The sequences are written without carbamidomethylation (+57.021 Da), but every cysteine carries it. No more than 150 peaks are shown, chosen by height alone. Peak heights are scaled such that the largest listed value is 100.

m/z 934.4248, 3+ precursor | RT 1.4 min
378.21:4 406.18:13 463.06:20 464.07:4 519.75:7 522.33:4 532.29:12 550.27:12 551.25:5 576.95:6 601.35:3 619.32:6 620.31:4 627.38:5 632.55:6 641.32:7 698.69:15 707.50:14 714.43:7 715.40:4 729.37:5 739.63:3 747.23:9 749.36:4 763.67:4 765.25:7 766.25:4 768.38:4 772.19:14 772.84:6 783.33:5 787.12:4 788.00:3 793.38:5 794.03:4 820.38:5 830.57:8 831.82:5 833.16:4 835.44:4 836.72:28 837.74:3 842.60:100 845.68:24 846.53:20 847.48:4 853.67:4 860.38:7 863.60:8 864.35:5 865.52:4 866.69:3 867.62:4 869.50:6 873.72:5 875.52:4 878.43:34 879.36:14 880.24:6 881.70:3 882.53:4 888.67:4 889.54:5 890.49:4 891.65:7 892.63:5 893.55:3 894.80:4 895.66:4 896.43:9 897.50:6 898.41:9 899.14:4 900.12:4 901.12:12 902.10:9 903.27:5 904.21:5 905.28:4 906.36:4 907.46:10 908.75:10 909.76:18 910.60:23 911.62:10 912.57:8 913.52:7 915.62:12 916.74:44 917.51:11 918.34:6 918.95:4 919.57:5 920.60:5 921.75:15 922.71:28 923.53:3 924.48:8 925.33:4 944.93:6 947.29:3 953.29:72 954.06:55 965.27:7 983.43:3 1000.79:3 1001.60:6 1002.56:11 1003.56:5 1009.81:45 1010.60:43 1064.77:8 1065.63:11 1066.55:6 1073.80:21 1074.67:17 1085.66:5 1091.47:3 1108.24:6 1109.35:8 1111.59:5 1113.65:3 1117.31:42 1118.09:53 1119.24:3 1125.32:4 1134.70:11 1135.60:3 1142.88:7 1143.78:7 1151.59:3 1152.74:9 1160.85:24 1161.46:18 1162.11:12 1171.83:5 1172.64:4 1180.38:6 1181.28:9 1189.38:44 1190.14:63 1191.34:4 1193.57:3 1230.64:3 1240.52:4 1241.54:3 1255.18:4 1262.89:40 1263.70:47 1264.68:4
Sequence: EFFGSSQLSQFM(ox)DQ(deam)NNPLSEITHK - possible, 60%; or EFFGSSQLSQFM(ox)DQN(deam)NPLSEITHK - unlikely, 25%; or EFFGSSQLSQFM(ox)DQNN(deam)PLSEITHK - unlikely, 10%
What each peak is (top candidate): 627.38: y_5 | 714.43: y_6 +S | 924.48: y_8 +PL | 953.29: y_16²⁺ | 1009.81: y_17²⁺ +L | 1117.31: y_19²⁺ +SQ | 1161.46: y_20²⁺ +S | 1189.38: y_21²⁺ +G | 1262.89: y_22²⁺ +F | 842.60: y_22³⁺ | 783.33: b_7 | 896.43: b_8 +L | 983.43: b_9 +S | 1111.59: b_10 +Q | 907.46: y_8-NH3 | 406.18: b_3-H2O | 550.27: b_5-H2O | 878.43: b_8-H2O | 463.06: y_8²⁺ or b_4-H2O | 1152.74: y_10 or b_20²⁺ | 551.25: b_5-H2O iso1 | 715.40: y_6 iso1 | 879.36: b_8-H2O iso1 | 897.50: b_8 iso1 | 925.33: y_8 iso1

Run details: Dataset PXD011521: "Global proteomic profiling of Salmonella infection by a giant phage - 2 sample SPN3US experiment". The protease here was trypsin. For these measurements the instrument was LTQ Orbitrap Velos. The fragment scans are low resolution (about ±0.5 m/z).